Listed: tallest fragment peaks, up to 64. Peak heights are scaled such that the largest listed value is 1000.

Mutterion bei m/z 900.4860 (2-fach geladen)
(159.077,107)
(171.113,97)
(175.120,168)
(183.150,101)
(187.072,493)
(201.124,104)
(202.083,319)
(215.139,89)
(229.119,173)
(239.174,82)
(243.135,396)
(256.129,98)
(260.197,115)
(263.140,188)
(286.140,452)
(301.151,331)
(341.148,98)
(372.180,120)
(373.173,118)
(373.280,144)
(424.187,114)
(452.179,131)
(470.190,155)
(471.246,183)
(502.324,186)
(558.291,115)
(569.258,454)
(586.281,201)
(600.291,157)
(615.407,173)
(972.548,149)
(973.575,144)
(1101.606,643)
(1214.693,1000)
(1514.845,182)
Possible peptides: {"GEVSNVLEEVEIEIIK": 0.99}
Modifications: none | Formula: C79H134N18O29 | Calculated mass: 1798.9564 Da | Precursor mass error: +0.6 ppm | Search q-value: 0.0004 | Neutral mass: 1798.957 Da
Peaks accounted for: a2 = 159.077, b2 = 187.072, int EV-CO = 201.124, int SN = 202.083, int LE-CO = 215.139, int EV = 229.119, int LE = 243.135, y2 = 260.197, b3 = 286.140, int VSN = 301.151, int LEE = 372.180, b4 = 373.173, y3 = 373.280, b5-NH3 = 470.190, int VLEE = 471.246, y4 = 502.324, a6 = 558.291, b6-NH3 = 569.258, b6 = 586.281, y5 = 615.407, y9 = 1101.606, y10 = 1214.693, y13 = 1514.845

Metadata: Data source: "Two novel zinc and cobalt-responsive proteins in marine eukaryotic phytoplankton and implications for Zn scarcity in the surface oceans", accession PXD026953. Sample details: organism: Thalassiosira pseudonana; strain: CCMP1335; material: whole cells; treatment: cobalt added (no zinc); time: log phase; medium: EDTA-buffered trace metal seawater medium. Protease used: trypsin. The measurements were made on Q Exactive.